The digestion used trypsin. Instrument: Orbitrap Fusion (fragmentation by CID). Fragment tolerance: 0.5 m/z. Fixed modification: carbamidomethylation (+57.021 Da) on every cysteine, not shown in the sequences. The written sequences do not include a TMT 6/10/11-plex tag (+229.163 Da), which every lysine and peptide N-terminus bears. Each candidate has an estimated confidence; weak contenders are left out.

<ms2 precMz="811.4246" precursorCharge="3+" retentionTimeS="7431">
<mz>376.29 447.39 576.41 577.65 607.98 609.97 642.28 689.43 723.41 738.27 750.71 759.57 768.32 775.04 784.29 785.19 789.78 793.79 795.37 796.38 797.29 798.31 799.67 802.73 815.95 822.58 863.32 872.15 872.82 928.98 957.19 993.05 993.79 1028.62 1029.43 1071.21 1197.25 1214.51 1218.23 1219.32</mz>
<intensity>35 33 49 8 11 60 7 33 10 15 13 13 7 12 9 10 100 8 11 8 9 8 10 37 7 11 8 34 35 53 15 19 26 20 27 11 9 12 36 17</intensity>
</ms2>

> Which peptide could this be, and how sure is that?
GQMDQPANM[+15.9949]PDSILLEAK
P(correct): 98%
Alternatives: none

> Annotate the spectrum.
376.29 → y1
447.39 → y2
576.41 → y3
607.98 → y9(2+)
609.97 → b9(2+)
689.43 → y4
738.27 → y11(2+)
759.57 → b12(2+)
802.73 → y5
815.95 → b13(2+)
822.58 → y13(2+)
863.32 → b14-18(2+)
872.82 → b14(2+)
928.98 → b15(2+)
993.79 → b16(2+)
1029.43 → b17(2+)
1214.51 → y9

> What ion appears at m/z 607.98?
Ion: y9(2+). m/z: 607.98. Corresponds to the last 9 residues (PDSILLEAK), charge 2+.

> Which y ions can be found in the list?
y1, y2, y3, y4, y5, y9, y11 and y13.